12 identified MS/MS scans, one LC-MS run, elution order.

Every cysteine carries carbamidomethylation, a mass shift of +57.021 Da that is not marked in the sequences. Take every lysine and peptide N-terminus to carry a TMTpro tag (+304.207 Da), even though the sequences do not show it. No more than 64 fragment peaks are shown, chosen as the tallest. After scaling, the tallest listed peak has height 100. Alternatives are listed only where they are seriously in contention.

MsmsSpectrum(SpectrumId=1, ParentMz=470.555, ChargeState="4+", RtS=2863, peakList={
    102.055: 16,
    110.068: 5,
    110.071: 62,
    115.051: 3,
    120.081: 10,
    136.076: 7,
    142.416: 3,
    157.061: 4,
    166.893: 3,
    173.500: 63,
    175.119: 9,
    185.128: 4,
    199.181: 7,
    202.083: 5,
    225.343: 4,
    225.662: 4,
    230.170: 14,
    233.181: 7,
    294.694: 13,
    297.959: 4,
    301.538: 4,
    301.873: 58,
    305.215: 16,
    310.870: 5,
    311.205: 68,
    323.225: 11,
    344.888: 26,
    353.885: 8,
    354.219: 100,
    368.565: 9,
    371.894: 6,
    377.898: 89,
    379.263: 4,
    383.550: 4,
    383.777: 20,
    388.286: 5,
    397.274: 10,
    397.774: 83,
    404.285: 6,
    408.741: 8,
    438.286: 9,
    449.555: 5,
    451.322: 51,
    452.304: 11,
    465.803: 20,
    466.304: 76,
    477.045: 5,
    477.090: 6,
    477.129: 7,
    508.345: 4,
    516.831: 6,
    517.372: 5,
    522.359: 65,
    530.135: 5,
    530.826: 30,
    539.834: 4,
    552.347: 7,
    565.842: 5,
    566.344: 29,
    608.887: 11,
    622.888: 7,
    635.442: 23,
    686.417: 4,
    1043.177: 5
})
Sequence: GKHEALLAK (secure)
Calculated mass: 1878.1873 Da | Matched intensity: 62% | Taxon: Mus musculus | Measured neutral mass: 1878.191 Da | Order taken from the database: G1-K2
Labelled peaks:
102.055 immonium E
110.071 immonium H
185.128 AL internal
305.215 cleaved tag
311.205 b3^3
354.219 b4^3
377.898 b5^3
397.774 b2^2
451.322 y1
465.803 y6-H2O^2
466.304 b3^2
522.359 y2
530.826 b4^2
566.344 b5^2
622.888 b6^2
635.442 y3

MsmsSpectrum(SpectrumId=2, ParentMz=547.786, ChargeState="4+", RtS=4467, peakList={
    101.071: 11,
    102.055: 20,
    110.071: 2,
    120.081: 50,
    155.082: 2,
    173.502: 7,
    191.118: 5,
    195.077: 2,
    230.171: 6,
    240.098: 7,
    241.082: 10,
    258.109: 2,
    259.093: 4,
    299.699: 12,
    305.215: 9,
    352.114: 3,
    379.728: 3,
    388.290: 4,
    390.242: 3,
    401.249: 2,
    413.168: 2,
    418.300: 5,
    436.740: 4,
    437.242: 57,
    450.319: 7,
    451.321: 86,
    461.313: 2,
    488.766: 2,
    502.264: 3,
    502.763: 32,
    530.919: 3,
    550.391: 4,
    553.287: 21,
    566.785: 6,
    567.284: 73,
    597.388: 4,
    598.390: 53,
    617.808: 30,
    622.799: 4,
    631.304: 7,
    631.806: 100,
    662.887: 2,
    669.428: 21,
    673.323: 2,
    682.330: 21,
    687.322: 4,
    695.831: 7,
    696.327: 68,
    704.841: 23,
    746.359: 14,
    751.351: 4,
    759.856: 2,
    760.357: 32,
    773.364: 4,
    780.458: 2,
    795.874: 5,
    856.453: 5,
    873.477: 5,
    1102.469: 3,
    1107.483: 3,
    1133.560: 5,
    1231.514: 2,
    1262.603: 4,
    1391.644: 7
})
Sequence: RPAEDMEEEQAFK (secure)
Calculated mass: 2187.1127 Da | Matched intensity: 76% | Taxon: Mus musculus | Measured neutral mass: 2187.115 Da | Order taken from the database: P2-E4
Labelled peaks:
101.071 immonium Q
102.055 immonium E
120.081 immonium F
240.098 EQ-H2O internal
241.082 EE-H2O internal
258.109 EQ internal
259.093 EE internal
299.699 y2^2
305.215 cleaved tag
379.728 b4^2
413.168 PAED internal
437.242 b5^2
451.321 y1
461.313 b1
502.763 b6^2
567.284 b7^2
598.390 y2
622.799 b8-H2O^2
631.806 b8^2
669.428 y3
687.322 b9-H2O^2
696.327 b9^2
751.351 b10-H2O^2
760.357 b10^2
780.458 y4-NH3
795.874 b11^2
856.453 b5-NH3
873.477 b5
1133.560 b7
1262.603 b8
1391.644 b9

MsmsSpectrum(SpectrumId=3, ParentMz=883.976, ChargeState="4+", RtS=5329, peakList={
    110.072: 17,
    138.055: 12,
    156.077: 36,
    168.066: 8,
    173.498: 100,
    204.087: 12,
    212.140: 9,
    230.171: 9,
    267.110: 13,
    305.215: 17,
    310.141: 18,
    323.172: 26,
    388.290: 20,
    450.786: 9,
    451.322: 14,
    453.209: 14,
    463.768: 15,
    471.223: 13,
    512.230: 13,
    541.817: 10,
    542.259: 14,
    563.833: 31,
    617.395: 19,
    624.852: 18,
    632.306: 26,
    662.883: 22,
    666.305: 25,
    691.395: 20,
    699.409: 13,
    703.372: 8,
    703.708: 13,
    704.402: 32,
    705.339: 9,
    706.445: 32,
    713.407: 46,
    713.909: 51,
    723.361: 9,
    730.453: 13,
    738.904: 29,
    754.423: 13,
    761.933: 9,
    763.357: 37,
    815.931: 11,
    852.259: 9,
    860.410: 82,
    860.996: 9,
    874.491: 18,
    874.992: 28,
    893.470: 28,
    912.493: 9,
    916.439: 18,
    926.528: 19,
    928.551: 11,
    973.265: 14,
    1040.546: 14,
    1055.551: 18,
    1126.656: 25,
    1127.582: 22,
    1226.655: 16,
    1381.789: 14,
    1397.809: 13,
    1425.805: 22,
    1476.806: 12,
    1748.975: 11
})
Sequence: RPTTPAPTPTTPPQPPDPSKPPPGPMQH (probable)
Calculated mass: 3531.8794 Da | Matched intensity: 57% | Taxon: Mus musculus | Measured neutral mass: 3531.875 Da | Order taken from the database: R1-A6, P7-T8, P9-T10, P13-Q14, P15-D17, P18-K20, P23-G24, P25-Q27
Labelled peaks:
110.072 immonium H
156.077 y1
267.110 y2-NH3
305.215 cleaved tag
310.141 PPD internal
323.172 PPQ internal
512.230 y4
563.833 b8^2
617.395 PSK internal
632.306 PPQPPD internal
662.883 b10^2
666.305 y6
703.372 y17^3
703.708 y17^3+i
704.402 b11-H2O^2
713.407 b11^2
713.909 b11^2+i
738.904 y11^2
761.933 b12^2
763.357 y7
860.410 y8
874.491 b14^2
874.992 b14^2+i
893.470 y14^2
926.528 PPDPSK internal
928.551 b6
1126.656 b8
1397.809 a11
1425.805 b11
1476.806 y11

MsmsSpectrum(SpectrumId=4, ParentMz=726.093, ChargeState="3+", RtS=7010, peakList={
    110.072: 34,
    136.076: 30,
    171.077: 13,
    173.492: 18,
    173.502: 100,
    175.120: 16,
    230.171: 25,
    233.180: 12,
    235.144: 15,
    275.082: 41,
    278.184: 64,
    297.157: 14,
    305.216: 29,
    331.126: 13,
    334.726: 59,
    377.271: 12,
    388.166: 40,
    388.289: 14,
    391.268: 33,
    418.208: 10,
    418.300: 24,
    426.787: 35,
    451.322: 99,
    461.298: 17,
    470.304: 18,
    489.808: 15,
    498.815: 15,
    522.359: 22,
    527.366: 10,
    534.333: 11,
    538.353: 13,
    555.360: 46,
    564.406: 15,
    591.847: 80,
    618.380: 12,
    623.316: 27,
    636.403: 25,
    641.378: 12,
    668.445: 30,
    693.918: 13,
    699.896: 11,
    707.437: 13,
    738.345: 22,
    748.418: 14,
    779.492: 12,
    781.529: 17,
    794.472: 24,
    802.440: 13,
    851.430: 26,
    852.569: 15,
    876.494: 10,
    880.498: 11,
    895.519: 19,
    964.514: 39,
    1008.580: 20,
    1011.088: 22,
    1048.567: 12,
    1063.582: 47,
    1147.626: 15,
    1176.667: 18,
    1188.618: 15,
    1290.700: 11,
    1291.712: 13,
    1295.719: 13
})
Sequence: LHILASGADVTSANAK (secure)
Calculated mass: 2175.2509 Da | Matched intensity: 50% | Taxon: Mus musculus | Measured neutral mass: 2175.257 Da | Order taken from the database: none
Labelled peaks:
110.072 immonium H
278.184 b2^2
305.216 cleaved tag
331.126 SGAD internal
334.726 b3^2
391.268 b4^2
418.300 b1
426.787 b5^2
451.322 y1
461.298 b6-H2O^2
470.304 b6^2
489.808 b7-H2O^2
498.815 b7^2
522.359 y2
527.366 a2
534.333 b8^2
555.360 b2
591.847 b9^2
636.403 y3
641.378 b10^2
668.445 b3
707.437 y4
781.529 b4
794.472 y5
852.569 b5
895.519 y6

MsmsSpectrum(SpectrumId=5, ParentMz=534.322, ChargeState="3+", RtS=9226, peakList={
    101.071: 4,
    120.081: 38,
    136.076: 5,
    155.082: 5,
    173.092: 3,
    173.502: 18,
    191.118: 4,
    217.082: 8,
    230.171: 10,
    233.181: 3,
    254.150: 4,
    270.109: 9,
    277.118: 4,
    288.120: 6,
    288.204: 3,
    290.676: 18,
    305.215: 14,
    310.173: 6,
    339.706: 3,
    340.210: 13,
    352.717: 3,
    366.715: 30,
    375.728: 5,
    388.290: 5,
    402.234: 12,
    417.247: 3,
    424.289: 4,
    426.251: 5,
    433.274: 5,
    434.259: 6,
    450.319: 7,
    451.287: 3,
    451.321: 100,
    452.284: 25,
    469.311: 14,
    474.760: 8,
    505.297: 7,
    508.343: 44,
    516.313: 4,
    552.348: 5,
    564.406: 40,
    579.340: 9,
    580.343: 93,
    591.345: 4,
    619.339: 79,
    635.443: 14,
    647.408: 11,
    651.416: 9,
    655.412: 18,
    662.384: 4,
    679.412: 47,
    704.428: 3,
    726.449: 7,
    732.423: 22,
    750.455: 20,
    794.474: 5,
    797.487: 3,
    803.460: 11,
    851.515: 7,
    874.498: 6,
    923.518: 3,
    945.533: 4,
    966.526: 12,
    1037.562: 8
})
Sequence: FQVATDALK (secure)
Calculated mass: 1599.9481 Da | Matched intensity: 52% | Taxon: Mus musculus | Measured neutral mass: 1599.944 Da | Order taken from the database: T5-D6
Labelled peaks:
101.071 immonium Q
120.081 immonium F
155.082 AT-H2O internal
173.092 AT internal
217.082 TD internal
270.109 ATD-H2O internal
288.120 ATD internal
305.215 cleaved tag
424.289 a1
451.321 y1
452.284 b1
552.348 a2
564.406 y2
580.343 b2
635.443 y3
651.416 a3
662.384 b3-NH3
679.412 b3
750.455 b4
851.515 y5
966.526 b6
1037.562 b7

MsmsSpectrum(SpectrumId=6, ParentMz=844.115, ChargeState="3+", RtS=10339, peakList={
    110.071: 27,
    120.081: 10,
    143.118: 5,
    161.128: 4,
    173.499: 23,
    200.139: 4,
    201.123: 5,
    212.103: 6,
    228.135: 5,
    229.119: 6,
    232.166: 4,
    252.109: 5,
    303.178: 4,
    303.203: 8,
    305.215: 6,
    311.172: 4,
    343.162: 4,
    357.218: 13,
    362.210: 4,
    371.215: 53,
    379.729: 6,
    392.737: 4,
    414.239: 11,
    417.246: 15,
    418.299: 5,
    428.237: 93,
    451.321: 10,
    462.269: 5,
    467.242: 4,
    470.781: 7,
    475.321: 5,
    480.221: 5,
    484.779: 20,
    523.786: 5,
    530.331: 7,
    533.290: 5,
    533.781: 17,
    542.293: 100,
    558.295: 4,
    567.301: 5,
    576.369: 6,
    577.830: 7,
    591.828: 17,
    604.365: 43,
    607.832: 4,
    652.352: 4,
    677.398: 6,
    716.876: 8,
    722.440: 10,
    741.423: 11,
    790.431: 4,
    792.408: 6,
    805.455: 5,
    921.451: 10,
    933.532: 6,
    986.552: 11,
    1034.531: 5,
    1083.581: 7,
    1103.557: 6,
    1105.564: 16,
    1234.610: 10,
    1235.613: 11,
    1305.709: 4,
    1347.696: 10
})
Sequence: TQEEEISFLESPNPSSK (probable)
Calculated mass: 2529.3096 Da | Matched intensity: 9% | Taxon: Mus musculus | Measured neutral mass: 2529.323 Da | Order taken from the database: T1-E4, S7-S11, P12-N13, P14-S16
Labelled peaks:
120.081 immonium F
305.215 cleaved tag
451.321 y1
722.440 y4
792.408 b4
921.451 b5
933.532 y6
1034.531 b6
1103.557 b7-H2O

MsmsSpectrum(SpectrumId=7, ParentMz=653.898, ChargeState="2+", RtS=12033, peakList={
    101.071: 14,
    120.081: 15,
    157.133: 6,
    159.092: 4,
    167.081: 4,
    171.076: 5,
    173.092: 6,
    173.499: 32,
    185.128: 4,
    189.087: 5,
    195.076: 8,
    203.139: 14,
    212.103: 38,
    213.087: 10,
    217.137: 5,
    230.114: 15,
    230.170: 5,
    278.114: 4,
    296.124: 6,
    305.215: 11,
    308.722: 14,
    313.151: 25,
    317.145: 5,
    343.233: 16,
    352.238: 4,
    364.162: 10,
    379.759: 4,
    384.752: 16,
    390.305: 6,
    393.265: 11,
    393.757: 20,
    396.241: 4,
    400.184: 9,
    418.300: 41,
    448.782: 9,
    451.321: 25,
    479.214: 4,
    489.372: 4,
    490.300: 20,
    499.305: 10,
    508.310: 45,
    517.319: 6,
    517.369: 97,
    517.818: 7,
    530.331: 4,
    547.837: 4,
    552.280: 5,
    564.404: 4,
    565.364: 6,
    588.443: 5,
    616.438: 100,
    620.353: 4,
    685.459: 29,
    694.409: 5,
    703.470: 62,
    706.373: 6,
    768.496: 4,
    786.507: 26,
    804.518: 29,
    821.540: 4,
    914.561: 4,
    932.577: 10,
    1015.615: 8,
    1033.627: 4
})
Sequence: LVVSTQTALA (secure)
Calculated mass: 1305.7829 Da | Matched intensity: 57% | Taxon: Bos taurus | Measured neutral mass: 1305.781 Da | Order taken from the database: L9-A10
Labelled peaks:
101.071 immonium Q
171.076 ST-H2O internal
173.092 TA internal
185.128 y2-H2O
189.087 ST internal
203.139 y2
212.103 TQ-H2O internal
230.114 TQ internal
305.215 cleaved tag
317.145 STQ internal
390.305 a1
418.300 b1
489.372 a2
517.369 b2
588.443 a3
616.438 b3
685.459 b4-H2O
703.470 b4
786.507 b5-H2O
804.518 b5
914.561 b6-H2O
932.577 b6
1015.615 b7-H2O
1033.627 b7

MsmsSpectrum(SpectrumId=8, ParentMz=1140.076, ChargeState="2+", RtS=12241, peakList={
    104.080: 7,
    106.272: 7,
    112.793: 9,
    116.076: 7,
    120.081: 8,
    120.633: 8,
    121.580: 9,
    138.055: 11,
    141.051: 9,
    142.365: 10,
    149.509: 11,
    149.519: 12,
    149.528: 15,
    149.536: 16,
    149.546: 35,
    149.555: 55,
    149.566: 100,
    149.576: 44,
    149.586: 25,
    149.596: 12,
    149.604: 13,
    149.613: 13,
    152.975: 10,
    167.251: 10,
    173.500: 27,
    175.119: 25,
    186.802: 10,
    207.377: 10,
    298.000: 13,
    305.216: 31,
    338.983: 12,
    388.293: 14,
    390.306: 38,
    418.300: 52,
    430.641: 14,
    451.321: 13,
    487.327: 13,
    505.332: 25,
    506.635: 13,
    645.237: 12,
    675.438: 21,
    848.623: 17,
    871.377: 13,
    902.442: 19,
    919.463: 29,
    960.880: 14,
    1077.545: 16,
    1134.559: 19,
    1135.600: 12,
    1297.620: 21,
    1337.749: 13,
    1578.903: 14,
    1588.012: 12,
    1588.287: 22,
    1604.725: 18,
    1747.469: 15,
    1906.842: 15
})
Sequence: LSVACFYGGTPYGGQIER (probable)
Calculated mass: 2278.1377 Da | Matched intensity: 32% | Taxon: Mus musculus | Measured neutral mass: 2278.137 Da | Order taken from the database: V3-A4, C5-F6, G9-T10, P11-E17
Labelled peaks:
120.081 immonium F
175.119 y1
305.216 cleaved tag
390.306 a1
418.300 b1
487.327 b2-H2O
505.332 b2
675.438 b4
902.442 y8-NH3
919.463 y8
1077.545 y10
1134.559 y11
1297.620 y12
1604.725 y14

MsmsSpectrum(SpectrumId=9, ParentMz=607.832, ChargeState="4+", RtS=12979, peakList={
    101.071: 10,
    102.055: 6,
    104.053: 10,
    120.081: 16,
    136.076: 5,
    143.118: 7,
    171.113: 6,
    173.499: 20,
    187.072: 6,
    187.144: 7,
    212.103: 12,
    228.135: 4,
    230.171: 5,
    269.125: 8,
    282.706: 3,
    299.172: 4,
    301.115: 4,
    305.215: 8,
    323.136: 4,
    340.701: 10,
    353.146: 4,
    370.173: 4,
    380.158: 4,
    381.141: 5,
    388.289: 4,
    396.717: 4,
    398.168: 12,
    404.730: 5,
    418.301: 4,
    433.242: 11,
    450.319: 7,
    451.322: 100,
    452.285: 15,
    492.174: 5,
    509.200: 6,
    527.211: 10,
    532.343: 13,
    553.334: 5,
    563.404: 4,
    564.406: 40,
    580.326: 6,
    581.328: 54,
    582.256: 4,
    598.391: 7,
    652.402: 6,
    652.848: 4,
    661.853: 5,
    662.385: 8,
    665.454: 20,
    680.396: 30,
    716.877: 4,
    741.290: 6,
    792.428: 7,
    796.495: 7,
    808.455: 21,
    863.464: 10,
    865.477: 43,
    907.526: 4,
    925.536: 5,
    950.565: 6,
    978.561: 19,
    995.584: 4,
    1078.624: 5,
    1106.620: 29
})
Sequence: FEVQGLQPNGEEMTLK (secure)
Calculated mass: 2427.2965 Da | Matched intensity: 76% | Taxon: Mus musculus | Measured neutral mass: 2427.299 Da | Order taken from the database: P8-E11
Labelled peaks:
101.071 immonium Q
102.055 immonium E
104.053 immonium M
120.081 immonium F
143.118 GL-CO internal
171.113 GL internal
187.072 GE internal
212.103 PN internal
228.135 VQ internal
269.125 PNG internal
282.706 y2^2
299.172 QGL internal
301.115 NGE internal
305.215 cleaved tag
398.168 PNGE internal
451.322 y1
452.285 b1
527.211 PNGEE internal
553.334 a2
564.406 y2
581.328 b2
652.402 a3
652.848 y9-H2O^2
661.853 y9^2
662.385 b3-H2O
665.454 y3
680.396 b3
716.877 y10-H2O^2
796.495 y4
808.455 b4
865.477 b5
907.526 y5-H2O
925.536 y5
950.565 a6
978.561 b6
1078.624 a7
1106.620 b7

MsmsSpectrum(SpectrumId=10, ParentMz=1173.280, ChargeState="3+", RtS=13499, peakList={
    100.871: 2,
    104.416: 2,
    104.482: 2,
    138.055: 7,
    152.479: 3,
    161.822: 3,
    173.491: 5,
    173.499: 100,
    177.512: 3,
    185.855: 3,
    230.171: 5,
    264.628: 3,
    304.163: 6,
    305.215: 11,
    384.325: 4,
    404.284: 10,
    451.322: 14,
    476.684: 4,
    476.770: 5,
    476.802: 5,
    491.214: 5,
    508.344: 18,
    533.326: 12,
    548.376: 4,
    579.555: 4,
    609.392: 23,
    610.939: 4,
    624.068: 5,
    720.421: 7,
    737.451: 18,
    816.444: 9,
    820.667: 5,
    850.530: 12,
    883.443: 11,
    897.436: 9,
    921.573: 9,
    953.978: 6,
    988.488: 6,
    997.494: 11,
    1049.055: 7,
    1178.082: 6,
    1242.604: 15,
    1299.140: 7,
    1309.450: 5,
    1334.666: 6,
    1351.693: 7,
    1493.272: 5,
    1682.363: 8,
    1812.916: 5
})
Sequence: VEPADRYPQCLCLSPTYELALQTGK (secure)
Calculated mass: 3516.8242 Da | Matched intensity: 51% | Taxon: Mus musculus | Measured neutral mass: 3516.818 Da | Order taken from the database: P3-D5, R6-C12, P15-Y17
Labelled peaks:
305.215 cleaved tag
404.284 b1
451.322 y1
491.214 PTYE internal
508.344 y2
533.326 b2
609.392 y3
720.421 y4-NH3
737.451 y4
816.444 b5
850.530 y5
897.436 b12^2
921.573 y6
953.978 b13^2
988.488 b14-H2O^2
997.494 b14^2
1178.082 b17^2
1242.604 b18^2
1299.140 b19^2
1334.666 b20^2
1351.693 y20^2
1493.272 y23^2

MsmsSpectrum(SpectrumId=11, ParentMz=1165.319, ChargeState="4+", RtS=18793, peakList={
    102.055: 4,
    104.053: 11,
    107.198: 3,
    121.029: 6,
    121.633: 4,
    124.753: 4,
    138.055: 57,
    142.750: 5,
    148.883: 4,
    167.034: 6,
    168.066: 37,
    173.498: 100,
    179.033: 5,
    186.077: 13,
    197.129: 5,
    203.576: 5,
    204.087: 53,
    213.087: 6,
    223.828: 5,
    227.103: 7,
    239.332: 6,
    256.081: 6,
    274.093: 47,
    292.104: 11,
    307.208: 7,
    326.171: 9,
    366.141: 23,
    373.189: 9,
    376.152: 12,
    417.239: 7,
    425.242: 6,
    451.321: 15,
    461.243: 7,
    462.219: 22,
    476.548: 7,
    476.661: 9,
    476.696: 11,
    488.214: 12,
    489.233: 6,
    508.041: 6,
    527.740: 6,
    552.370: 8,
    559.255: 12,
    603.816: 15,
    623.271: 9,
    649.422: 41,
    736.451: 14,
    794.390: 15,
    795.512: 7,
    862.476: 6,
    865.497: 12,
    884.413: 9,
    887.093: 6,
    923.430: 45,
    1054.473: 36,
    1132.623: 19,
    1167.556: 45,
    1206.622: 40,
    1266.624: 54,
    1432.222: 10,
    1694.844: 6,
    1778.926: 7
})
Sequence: SESGEEMLVPFQDAPVEVEENTELPDYLPEDESPTK (probable)
Calculated mass: 4657.2290 Da | Matched intensity: 43% | Taxon: Mus musculus | Measured neutral mass: 4657.247 Da | Order taken from the database: S1-E5, P10-L24, P25-L28, P29-D31
Labelled peaks:
102.055 immonium E
104.053 immonium M
326.171 PVE internal
373.189 PFQ internal
376.152 PDY internal
425.242 PVEV internal
451.321 y1
488.214 PFQD internal
489.233 LPDY internal
552.370 y2
559.255 PFQDA internal
603.816 y8^2
649.422 y3
736.451 y4
794.390 b5
865.497 y5
923.430 b6
1054.473 b7
1167.556 b8
1206.622 y8
1266.624 b9
1694.844 y12

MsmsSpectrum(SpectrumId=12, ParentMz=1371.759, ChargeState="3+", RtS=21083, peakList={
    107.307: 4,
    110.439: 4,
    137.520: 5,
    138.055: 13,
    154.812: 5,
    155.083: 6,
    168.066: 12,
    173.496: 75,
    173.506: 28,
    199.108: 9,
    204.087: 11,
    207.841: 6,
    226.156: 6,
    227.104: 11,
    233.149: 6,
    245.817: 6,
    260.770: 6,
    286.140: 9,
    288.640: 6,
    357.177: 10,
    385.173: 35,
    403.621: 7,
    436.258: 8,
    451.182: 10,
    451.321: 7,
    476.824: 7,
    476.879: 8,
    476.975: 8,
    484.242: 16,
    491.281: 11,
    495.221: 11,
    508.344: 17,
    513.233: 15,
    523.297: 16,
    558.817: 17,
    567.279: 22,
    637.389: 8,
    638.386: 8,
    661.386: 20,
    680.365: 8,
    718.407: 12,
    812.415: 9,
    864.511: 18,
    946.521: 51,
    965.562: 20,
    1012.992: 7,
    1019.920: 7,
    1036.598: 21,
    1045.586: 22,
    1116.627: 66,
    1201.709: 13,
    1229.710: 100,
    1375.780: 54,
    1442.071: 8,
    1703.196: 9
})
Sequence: GEGIGLDVALPTGEVTLPGVSGDVSLPEIATGGLEGK (probable)
Calculated mass: 4112.2390 Da | Matched intensity: 60% | Taxon: Mus musculus | Measured neutral mass: 4112.255 Da | Order taken from the database: G1-E2, G3-I4, L6-D7, P11-L26, P27-I29, G32-L34
Labelled peaks:
155.083 PG internal
199.108 PT internal
227.104 PE internal
286.140 GLD internal
357.177 EGIG internal
385.173 PTGE internal
451.321 y1
484.242 PTGEV internal
491.281 b2
508.344 y2
513.233 PGVSGD internal
637.389 y3
661.386 b4
718.407 b5
864.511 y6
946.521 b7
965.562 y7
1036.598 y8
1045.586 b8
1116.627 b9
1201.709 a10
1229.710 b10
1375.780 y11

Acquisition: Taxon: Mus musculus. The study tests whether the microbial metabolite imidazole propionate (ImP) drives atherosclerosis through the imidazoline-1 receptor in myeloid cells. Mouse bone marrow-derived macrophages and embryonic fibroblasts were treated in vitro with or without ImP (10 µM), with or without the receptor antagonist AGN192403, for 3 h, then analysed by proteomics and phosphoproteomics. Proteolysis was carried out with trypsin. Acquisition: HCD on Orbitrap Fusion.